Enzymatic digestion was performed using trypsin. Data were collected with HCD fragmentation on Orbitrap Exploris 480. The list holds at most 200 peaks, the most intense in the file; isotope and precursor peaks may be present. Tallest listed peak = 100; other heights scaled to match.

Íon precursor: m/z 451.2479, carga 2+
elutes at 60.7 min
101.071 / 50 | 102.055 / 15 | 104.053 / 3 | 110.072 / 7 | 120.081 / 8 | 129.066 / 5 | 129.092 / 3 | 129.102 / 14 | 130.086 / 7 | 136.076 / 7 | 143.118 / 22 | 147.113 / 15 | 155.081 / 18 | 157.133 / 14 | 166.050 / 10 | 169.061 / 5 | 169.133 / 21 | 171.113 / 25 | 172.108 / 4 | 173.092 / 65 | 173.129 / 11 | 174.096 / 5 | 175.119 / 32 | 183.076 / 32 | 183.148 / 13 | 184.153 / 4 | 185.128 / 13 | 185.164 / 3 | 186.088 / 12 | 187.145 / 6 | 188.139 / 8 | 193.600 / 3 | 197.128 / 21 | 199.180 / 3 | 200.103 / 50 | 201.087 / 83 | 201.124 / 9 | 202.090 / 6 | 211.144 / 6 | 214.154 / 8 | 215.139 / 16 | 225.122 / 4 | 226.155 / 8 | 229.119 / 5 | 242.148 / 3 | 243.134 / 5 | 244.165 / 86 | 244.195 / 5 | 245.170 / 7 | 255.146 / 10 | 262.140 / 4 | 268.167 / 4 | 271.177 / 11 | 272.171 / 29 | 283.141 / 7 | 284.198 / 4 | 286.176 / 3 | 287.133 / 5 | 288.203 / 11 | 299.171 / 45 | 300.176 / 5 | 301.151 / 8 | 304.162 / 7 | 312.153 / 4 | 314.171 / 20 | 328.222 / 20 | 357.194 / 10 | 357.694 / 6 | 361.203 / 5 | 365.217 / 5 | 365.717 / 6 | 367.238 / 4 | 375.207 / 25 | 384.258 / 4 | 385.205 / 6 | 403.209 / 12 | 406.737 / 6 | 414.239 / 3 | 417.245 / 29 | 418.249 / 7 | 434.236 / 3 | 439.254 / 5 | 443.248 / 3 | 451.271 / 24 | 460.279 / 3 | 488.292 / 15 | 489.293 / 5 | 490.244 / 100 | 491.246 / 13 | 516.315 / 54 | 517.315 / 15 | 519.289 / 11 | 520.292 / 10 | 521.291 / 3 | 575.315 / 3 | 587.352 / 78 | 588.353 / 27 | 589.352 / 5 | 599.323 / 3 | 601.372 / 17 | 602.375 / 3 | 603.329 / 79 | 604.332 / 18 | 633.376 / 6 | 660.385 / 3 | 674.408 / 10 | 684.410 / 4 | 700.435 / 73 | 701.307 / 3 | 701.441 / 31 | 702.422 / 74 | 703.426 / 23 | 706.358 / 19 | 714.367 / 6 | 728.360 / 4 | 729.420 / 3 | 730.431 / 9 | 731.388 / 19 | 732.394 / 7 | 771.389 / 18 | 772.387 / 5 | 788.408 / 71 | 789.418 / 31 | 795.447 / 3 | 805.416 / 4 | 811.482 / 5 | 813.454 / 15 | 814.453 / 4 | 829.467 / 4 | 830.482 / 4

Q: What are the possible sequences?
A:
- LGQISMPR: 99%

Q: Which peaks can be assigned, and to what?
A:
y1 +R: 175.119
y2 +P: 272.171
y3 +M: 403.209
y4 +S: 490.244
y5 +I: 603.329
y6 +Q: 731.388
y7 +G: 788.408
b2 +LG: 171.113
b3 +Q: 299.171
y2-NH3: 255.146
y6-NH3: 714.367
y6-H2O^2+: 357.194
y7-NH3: 771.389
a2: 143.118
a3: 271.177
immonium Q: 101.071
immonium M: 104.053
b3 isotope: 300.176
y6-H2O^2+ isotope: 357.694
y4 isotope: 491.246
y5 isotope: 604.332
y6 isotope: 732.394
y7-NH3 isotope: 772.387
y7 isotope: 789.418
Another precursor seems to contribute: AQTLLMPK (2+, m/z 451.26): y1 147.113, b2 200.103, y2 244.165, b3 301.151, y3 375.207, y4 488.292, y5 601.372, y6 702.422, y7 830.482